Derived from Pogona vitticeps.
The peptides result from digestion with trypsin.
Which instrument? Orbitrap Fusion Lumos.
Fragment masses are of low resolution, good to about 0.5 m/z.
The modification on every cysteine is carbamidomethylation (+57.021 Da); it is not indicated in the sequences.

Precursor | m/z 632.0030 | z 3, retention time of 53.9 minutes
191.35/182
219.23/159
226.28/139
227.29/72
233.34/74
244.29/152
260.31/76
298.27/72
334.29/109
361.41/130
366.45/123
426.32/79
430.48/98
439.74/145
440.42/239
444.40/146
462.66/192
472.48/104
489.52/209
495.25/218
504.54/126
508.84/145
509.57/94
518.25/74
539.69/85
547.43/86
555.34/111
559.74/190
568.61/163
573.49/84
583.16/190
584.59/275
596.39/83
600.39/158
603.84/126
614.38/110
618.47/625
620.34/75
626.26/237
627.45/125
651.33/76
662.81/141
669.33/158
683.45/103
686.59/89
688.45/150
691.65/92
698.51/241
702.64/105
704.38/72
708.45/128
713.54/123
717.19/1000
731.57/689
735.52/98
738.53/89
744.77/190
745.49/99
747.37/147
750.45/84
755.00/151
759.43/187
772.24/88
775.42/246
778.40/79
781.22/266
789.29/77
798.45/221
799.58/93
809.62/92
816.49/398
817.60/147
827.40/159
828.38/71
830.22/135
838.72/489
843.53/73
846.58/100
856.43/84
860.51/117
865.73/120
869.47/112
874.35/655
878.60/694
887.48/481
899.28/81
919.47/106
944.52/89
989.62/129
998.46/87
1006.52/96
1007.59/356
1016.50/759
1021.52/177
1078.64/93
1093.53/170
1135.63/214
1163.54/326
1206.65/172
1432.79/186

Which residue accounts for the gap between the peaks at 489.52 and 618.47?
The residue matching the gap of 128.95 is glutamate (E), residue mass 129.04.

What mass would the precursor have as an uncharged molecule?
1892.987 Da, found by subtracting 1.00728 from the m/z and multiplying the difference by 3.

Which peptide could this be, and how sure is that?
FADKPEAGAEFIEKTLK (0.99)

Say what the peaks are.
219.23: b2, 260.31: y2, 334.29: b3, 361.41: y3, 366.45: y6++, 444.40: b9++ or b4-H2O, 489.52: y4, 504.54: y8++, 508.84: b10++, 568.61: y10++, 573.49: b11-H2O++, 600.39: y5-H2O, 603.84: y11++, 618.47: y5, 626.26: precursor-H2O+++, 688.45: b6, 713.54: y6-H2O, 717.19: y13++, 731.57: y6, 759.43: b7, 781.22: y14++, 798.45: b8-H2O, 799.58: b8-H2O iso1, 816.49: b8, 817.60: b8 iso1, 838.72: y15++, 869.47: b9-H2O, 874.35: y16++ or b16++, 878.60: y7, 887.48: b9, 1007.59: y8, 1016.50: b10, 1078.64: y9, 1135.63: y10, 1163.54: b11, 1206.65: y11, 1432.79: y13

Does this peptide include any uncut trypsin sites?
Yes, 1: after K14.

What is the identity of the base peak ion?
m/z 717.19, ion y13++, the last 13 residues (PEAGAEFIEKTLK), charge 2+.

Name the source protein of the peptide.
3-hydroxyacyl-CoA dehydrogenase (HADH, A0A6J0TYF5), residues 78 to 94.

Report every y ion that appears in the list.
y2, y3, y4, y5, y6, y7, y8, y9, y10, y11, y13, y14 and y15.